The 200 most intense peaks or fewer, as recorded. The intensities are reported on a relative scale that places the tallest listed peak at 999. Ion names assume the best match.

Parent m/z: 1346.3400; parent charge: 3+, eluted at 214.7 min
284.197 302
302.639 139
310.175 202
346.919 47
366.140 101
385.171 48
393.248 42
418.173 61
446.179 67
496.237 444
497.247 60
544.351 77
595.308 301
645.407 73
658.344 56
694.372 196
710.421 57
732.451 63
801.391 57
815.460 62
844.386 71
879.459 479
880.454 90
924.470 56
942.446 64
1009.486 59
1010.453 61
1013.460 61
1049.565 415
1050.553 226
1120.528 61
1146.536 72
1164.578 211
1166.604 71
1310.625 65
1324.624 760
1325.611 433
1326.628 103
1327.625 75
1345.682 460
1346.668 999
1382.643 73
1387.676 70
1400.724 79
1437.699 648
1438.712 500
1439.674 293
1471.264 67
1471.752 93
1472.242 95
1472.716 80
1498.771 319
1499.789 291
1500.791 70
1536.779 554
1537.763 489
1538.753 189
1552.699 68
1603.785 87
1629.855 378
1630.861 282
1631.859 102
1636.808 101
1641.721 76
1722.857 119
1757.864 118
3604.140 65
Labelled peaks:
  310.175 y2
  496.237 y4
  595.308 y5
  694.372 y6
  879.459 y8
  1049.565 y10
  1164.578 y11
  1324.624 y12
  1437.699 y13
  1536.779 y14
  1722.857 y16
  284.197 b3
  544.351 b5
  645.407 b6
  1757.864 b17
  1310.625 y24-NH3++
  815.460 b8-H2O
  1438.712 y13 M+1
What it could be:
- ALVFLTTSPQGHFVGSDWQQNSVVIC[+57.0215]DGLGQVVGEYK isolated at M+1, 85%
Molecular formula: C181H275N47O56S; Theoretical neutral mass: 4034.9837 Da; Share of listed intensity explained: 44%; Measured neutral mass: 4035.998 Da (M+1 peak); Residues whose order the peaks leave open: A1-V3, F4-L5, T7-D17, W18-N21, S22-V23, G28-L29, G30-Q31, G34-E35, Y36-K37

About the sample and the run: Taxonomy: Homo sapiens. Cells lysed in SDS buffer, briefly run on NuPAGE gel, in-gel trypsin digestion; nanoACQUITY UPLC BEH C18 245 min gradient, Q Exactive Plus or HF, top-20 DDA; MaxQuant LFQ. The sample: strain: OVISE; material: cultured cells; genotype: ARID1A mutant with tet-inducible wild-type ARID1A; treatment: doxycycline (ARID1A induction); dose: 1 µg/ml; time: 96 h; medium: RPMI 1640 with 10% fetal calf serum. Cleaved with trypsin. MS2 fragmentation method: HCD.